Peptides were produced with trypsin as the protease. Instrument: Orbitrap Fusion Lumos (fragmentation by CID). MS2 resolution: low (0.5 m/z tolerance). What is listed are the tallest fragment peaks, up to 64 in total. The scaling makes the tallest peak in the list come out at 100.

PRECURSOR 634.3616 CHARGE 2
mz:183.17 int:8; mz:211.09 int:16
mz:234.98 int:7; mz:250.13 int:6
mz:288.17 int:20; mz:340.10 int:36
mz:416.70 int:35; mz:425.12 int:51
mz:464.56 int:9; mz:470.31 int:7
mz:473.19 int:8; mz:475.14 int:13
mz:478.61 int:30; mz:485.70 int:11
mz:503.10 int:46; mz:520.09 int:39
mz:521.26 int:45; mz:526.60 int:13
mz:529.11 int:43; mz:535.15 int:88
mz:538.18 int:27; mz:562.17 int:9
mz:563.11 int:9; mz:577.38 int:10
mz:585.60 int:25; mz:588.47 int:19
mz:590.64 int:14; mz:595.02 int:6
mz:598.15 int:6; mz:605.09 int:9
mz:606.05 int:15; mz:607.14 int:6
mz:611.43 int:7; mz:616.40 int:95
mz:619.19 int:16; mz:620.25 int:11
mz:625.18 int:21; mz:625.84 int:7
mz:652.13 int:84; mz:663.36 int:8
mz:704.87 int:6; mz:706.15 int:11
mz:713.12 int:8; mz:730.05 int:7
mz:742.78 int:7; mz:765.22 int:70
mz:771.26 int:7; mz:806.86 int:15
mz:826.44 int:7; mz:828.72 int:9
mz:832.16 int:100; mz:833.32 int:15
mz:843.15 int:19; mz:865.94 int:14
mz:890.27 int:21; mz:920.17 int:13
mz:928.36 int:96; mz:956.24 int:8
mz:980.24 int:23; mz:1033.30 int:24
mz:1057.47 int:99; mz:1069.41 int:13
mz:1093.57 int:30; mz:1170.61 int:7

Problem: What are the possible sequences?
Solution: PLEYINLHIR - 99%

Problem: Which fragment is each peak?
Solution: 183.17 a2, 211.09 b2, 288.17 y2, 340.10 b3, 425.12 y3, 464.56 y7++, 475.14 a4, 503.10 b4, 520.09 y4-H2O or y8-H2O++, 529.11 y8++, 538.18 y4, 585.60 y9++, 598.15 b5-H2O, 616.40 b5, 625.18 precursor-H2O++, 652.13 y5, 713.12 b6-NH3, 730.05 b6, 765.22 y6, 826.44 b7-NH3, 843.15 b7, 928.36 y7, 980.24 b8, 1057.47 y8, 1093.57 b9, 1170.61 y9

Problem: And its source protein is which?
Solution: Sucrase-isomaltase, intestinal (Mgam, A0A571BF69), residues 3466 to 3475.

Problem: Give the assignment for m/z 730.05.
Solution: The peak at m/z 730.05 is assigned to b6, which represents the first 6 residues (PLEYIN), charge 1+.